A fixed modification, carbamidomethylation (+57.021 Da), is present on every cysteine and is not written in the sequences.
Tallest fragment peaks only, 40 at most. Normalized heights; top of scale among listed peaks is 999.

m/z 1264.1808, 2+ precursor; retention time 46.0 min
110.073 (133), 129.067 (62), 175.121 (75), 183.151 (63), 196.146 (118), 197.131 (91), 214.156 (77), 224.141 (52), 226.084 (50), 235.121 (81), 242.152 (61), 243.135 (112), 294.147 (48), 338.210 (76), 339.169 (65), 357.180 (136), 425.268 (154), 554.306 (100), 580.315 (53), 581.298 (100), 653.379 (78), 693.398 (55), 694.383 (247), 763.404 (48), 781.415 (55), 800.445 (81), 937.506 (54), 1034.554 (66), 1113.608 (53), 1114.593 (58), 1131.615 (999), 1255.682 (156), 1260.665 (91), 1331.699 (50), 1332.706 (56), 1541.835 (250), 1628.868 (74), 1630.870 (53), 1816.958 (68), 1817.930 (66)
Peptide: QILENLSTSPLAEPPHFVEHIR
Certainty: 99%
Alternatives: none in contention
Theoretical neutral mass: 2526.3231 Da | Error: +9.5 ppm | Protein match: Protein N-terminal asparagine amidohydrolase (NTAN1, Q96AB6) | Residues: 248-269 | Organism: Homo sapiens | Neutral mass: 2526.347 Da | Residues whose order the peaks leave open: Q1-I2, L3-L6, S7-T8, P10-L11, H20-I21
Peaks accounted for:
110.073 133 Imm-H
129.067 62 none
175.121 75 y1
183.151 63 none
196.146 118 none
197.131 91 none
214.156 77 a2
224.141 52 b2-H2O
226.084 50 none
235.121 81 internal PH
242.152 61 b2
243.135 112 internal LE
294.147 48 none
338.210 76 b3-NH3
339.169 65 internal LEN-H2O
357.180 136 internal LEN
425.268 154 y3
554.306 100 y4
580.315 53 b5-H2O
581.298 100 b5-NH3
653.379 78 y5
693.398 55 b6-H2O
694.383 247 b6-NH3
763.404 48 none
781.415 55 b7-NH3
800.445 81 y6
937.506 54 y7
1034.554 66 y8
1113.608 53 y9-H2O
1114.593 58 y9-NH3
1131.615 999 y9
1255.682 156 none
1260.665 91 y10
1331.699 50 y11
1332.706 56 y11 M+1
1541.835 250 y13
1628.868 74 y14
1630.870 53 none
1816.958 68 y16
1817.930 66 none

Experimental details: Sample source (organism): Homo sapiens. The digest was prepared with trypsin. Frag. method: HCD.